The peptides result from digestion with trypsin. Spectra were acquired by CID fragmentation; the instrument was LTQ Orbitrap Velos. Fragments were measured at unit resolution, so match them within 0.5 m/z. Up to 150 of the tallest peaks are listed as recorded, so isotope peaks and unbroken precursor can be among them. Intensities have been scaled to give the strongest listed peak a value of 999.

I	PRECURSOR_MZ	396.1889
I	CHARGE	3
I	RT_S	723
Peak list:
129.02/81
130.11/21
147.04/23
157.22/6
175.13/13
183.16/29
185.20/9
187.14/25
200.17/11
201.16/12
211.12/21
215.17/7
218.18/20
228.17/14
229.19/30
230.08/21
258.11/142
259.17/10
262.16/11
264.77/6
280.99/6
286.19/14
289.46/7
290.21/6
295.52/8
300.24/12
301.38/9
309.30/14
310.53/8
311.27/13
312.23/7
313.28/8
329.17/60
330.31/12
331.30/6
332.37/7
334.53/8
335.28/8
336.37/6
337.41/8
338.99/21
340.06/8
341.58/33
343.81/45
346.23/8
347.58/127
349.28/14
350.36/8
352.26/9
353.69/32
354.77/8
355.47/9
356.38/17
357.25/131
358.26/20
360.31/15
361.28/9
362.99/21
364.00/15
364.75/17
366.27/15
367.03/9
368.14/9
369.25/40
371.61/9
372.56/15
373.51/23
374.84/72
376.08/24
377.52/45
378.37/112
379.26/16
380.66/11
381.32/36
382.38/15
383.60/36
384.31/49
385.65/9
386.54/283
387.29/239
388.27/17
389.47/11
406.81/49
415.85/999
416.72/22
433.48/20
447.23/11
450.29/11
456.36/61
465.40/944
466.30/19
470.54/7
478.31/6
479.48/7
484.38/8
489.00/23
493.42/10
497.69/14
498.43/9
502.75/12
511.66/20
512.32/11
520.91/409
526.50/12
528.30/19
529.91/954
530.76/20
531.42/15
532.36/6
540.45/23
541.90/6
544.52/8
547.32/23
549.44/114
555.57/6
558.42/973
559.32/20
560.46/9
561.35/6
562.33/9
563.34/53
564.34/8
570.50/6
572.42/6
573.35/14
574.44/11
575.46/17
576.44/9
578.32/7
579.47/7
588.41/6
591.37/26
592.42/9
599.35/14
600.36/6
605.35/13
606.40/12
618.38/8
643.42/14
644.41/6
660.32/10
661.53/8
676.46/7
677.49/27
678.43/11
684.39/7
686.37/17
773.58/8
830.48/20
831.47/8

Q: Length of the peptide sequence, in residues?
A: Residues: 12.

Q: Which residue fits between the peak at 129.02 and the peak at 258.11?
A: Gap 129.09: glutamate (E), residue mass 129.04.

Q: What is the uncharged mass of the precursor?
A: From (m/z − 1.00728) × 3 we get 1185.545 Da.

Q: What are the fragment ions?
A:
129.02: b2
147.04: y1
258.11: b3
343.81: y6++
357.25: b4
358.26: b4 isotope
378.37: y7-H2O++
381.32: y3
415.85: y8++
465.40: y9++
520.91: b11++
529.91: y10++
549.44: y11-H2O++
558.42: y11++

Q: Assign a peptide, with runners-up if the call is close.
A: AGEVGSSAM[Oxidation]PHK (99%)

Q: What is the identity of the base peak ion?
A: The peak at m/z 415.85 is y8++: the last 8 residues (GSSAMPHK), charge 2+.

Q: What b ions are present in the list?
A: b2, b3, b4 and b11.